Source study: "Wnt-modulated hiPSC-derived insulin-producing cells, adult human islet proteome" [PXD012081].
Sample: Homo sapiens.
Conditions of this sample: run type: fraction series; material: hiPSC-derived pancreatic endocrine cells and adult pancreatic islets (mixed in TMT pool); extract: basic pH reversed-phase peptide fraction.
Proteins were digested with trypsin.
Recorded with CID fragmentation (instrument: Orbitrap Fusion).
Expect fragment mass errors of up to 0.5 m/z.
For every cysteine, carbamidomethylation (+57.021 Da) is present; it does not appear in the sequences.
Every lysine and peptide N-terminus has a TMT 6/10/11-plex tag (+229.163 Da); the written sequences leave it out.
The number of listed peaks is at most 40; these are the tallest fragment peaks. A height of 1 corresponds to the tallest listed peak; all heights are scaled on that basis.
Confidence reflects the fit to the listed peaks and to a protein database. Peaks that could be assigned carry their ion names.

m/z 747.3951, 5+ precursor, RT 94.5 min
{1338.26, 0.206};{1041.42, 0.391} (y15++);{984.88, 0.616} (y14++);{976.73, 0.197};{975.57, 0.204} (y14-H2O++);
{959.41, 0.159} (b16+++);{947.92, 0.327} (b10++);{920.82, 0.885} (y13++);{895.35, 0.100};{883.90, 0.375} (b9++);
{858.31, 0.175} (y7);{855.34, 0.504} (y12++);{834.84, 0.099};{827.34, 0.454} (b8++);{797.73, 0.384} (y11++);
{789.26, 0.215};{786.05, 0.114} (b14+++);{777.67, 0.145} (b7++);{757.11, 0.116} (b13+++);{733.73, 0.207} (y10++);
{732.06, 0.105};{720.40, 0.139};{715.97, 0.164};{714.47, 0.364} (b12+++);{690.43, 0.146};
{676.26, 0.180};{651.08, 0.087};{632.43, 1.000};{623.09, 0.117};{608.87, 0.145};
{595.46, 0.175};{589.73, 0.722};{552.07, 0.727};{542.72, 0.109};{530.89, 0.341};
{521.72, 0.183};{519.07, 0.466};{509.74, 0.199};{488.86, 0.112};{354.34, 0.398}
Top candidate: KKN(deam)GNYCVLQMDQSYKPDENEVR (prob. 0.70) or KKNGN(deam)YCVLQMDQSYKPDENEVR (prob. 0.20)
Positional isomers that this scan does not fully resolve.
Protein: Bifunctional purine biosynthesis protein ATIC (ATIC, P31939); Protein positions: 357-379; Taxon: Homo sapiens